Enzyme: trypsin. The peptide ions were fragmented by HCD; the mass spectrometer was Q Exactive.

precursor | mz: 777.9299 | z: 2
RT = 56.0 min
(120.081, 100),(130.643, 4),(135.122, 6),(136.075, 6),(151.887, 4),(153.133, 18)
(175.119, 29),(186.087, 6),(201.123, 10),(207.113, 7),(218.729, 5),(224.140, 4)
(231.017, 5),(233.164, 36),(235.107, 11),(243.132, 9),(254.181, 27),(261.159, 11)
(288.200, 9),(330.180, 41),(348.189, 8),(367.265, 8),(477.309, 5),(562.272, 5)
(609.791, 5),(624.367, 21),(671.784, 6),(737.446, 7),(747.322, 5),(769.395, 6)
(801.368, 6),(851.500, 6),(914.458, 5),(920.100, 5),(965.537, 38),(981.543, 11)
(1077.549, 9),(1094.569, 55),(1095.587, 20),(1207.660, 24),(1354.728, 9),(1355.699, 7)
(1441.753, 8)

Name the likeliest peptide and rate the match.
ISFLENNLEQLTK(+6.02)
Match confidence: 99%

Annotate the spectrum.
120.081 (imm F), 135.122 (y1-H2O+), 153.133 (y1+), 201.123 (b2+), 207.113 (int(SF-CO)), 233.164 (int(FL-CO)), 235.107 (int(SF)), 243.132 (int(LE)), 254.181 (y2+), 261.159 (int(FL)), 330.180 (b3-H2O+), 348.189 (b3+), 367.265 (y3+), 477.309 (y4-H2O+), 624.367 (y5+), 737.446 (y6+), 801.368 (b7-NH3+), 851.500 (y7+), 914.458 (b8-NH3+), 965.537 (y8+), 1077.549 (y9-NH3+), 1094.569 (y9+), 1207.660 (y10+), 1354.728 (y11+), 1441.753 (y12+)

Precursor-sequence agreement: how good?
The theoretical m/z is 777.9271, which gives an error of +3.6 ppm.

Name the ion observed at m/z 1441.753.
m/z 1441.753 is y12+: the last 12 residues (SFLENNLEQLTK), charge 1+.

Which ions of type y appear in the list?
y1, y2, y3, y5, y6, y7, y8, y9, y10, y11 and y12.

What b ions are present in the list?
b2 and b3.